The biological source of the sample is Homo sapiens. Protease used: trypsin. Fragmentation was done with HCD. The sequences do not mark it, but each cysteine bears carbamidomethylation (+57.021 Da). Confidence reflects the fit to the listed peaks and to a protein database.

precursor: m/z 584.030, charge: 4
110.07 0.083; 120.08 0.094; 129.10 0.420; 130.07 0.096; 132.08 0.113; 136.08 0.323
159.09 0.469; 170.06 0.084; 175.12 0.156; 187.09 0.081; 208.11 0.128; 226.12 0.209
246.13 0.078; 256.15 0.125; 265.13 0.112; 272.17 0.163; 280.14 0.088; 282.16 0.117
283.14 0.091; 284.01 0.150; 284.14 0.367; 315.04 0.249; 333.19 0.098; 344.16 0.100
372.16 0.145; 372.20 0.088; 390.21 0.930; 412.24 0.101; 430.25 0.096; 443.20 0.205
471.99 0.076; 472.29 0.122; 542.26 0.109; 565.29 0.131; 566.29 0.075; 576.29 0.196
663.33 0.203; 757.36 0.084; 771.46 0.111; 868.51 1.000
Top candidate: QPYAVSELAGHQTSAESWGTGR picked at isotope +1 [0.55] / QPYAVSELAGHQ[+0.9840]TSAESWGTGR [0.30] / something else [0.15]
The 1 Da shift has two readings: isotope or deamidation.
Protein match: Large ribosomal subunit protein uL4 (RPL4, P36578)
Position in protein: 50-71
Ion assignments, assuming the first: imm(H) (110.07), imm(Y) (136.08), imm(W) (159.09), y1 (175.12), b2-H2O (208.11), b2 (226.12), y5-NH3^2+ (280.14), y3 (333.19), b3-NH3 (372.16), y4-H2O (372.20), y4 (390.21), b4-NH3 (443.20), b5-NH3 (542.26), y5 (576.29), y6 (663.33), b7-H2O (757.36)